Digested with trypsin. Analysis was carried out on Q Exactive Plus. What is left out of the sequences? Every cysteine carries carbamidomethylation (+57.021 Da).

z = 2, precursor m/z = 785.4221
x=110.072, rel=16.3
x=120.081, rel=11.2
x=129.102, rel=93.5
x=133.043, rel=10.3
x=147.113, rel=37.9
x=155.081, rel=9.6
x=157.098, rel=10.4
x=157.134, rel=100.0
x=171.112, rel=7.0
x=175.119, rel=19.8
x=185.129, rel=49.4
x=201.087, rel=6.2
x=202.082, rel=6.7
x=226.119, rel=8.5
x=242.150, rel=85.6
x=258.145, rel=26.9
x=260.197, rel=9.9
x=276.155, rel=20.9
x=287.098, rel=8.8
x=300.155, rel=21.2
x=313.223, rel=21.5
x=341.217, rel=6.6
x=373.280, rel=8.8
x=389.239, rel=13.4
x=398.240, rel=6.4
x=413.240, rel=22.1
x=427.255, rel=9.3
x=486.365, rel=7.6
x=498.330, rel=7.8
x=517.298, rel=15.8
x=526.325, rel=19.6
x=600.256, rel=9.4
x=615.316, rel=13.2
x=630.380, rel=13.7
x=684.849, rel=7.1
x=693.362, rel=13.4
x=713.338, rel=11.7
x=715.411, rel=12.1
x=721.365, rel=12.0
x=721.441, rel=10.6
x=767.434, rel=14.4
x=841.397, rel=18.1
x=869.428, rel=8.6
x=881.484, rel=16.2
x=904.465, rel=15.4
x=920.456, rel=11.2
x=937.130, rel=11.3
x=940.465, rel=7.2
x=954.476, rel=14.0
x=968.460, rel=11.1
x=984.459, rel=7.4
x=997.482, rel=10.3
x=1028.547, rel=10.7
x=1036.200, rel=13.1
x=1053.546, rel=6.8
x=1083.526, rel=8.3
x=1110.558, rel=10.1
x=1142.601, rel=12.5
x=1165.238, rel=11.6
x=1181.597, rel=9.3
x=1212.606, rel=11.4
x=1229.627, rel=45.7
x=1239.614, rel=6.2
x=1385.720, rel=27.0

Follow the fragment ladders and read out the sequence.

Precursor record: m/z 785.4221 | charge 2+ | neutral mass 1568.830 Da.

Series: y; read from: C-terminus; start: water plus a proton (19.018):
y1 147.113: +128.095 = K
y2 276.155: +129.042 = E
y3 389.239: +113.084 = L/I
y4 517.298: +128.059 = Q
y5 630.380: +113.082 = L/I
y6 767.434: +137.054 = H
y7 881.484: +114.050 = N
y8 1028.547: +147.063 = F
y9 1142.601: +114.054 = N
y10 1229.627: +87.026 = S
y? 1385.720: +156.093 = a gap that fits R, or G + V (order open)
From: last y ion; to: whole peptide (MH+); difference: 184.12 = a gap that fits A + L/I (order open)

b ladder, read from the N-terminal end, beginning with a proton (1.007):
b2 185.129: +184.122 = a gap that fits A + L/I (order open)
b3 242.150: +57.021 = G
b4 341.217: +99.067 = V
b? 940.465: +599.248 = an unassigned stretch
b? 1053.546: +113.081 = L/I
b? 1181.597: +128.051 = Q
From the last b ion to the whole peptide (MH+, less water): 370.23 = an unassigned stretch

These singly charged ions give only part of the sequence: [184.122]GVSNFNHLQLEK. L is written for L/I.

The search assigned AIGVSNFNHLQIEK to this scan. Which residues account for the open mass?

- AI: calculated 184.121, observed 184.122
The whole peptide comes to 1568.831 Da, against 1568.830 measured.

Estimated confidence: high, 99%
Fragment assignments: 157.134 = a2, 129.102 = y1-H2O, 242.150 = b3, 185.129 = b2, 1229.627 = y10, 147.113 = y1, 1385.720 = y12, 258.145 = y2-H2O, 313.223 = a4, 276.155 = y2, 110.072 = imm. H, 881.484 = y7, 517.298 = y4, 767.434 = y6, 630.380 = y5, 693.362 = y12++, 389.239 = y3, 615.316 = y10++, 1142.601 = y9, 1212.606 = y10-NH3, 120.081 = imm. F, 1028.547 = y8, 157.098 = GV internal, 1181.597 = b11, 940.465 = b9, 684.849 = y12-NH3++, 171.112 = IG internal, 1053.546 = b10, 202.082 = SN internal, 341.217 = b4